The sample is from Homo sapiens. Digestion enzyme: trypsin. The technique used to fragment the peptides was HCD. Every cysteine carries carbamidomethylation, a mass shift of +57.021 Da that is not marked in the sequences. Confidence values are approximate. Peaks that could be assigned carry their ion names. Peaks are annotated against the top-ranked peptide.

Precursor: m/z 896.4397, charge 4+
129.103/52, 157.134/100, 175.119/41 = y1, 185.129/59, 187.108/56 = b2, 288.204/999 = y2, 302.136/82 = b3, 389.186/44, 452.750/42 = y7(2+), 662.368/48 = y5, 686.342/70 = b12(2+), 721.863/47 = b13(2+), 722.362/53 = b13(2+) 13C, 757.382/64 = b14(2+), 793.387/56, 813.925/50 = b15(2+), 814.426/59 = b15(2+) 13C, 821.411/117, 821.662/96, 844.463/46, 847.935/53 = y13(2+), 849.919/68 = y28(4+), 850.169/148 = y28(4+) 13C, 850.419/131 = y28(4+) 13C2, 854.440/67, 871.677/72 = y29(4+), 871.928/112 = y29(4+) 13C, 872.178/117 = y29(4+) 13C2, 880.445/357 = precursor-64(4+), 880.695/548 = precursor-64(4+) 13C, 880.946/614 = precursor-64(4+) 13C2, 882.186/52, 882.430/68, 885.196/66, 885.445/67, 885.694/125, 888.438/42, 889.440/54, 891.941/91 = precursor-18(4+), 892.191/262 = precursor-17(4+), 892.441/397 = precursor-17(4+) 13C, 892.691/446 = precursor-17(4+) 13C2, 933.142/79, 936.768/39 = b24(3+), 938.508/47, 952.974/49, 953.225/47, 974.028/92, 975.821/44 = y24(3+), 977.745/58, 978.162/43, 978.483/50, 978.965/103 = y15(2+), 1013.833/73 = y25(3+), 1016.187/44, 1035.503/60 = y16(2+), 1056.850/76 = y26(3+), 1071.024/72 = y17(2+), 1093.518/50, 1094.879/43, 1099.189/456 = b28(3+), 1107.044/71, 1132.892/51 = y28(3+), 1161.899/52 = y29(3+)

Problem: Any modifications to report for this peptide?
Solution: Yes, this peptide carries oxidation on M16.

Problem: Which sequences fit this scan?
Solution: VSDLENEAKKQEAAIM[Oxidation]DYNRDIEEIMKDIR
Confidence: 98%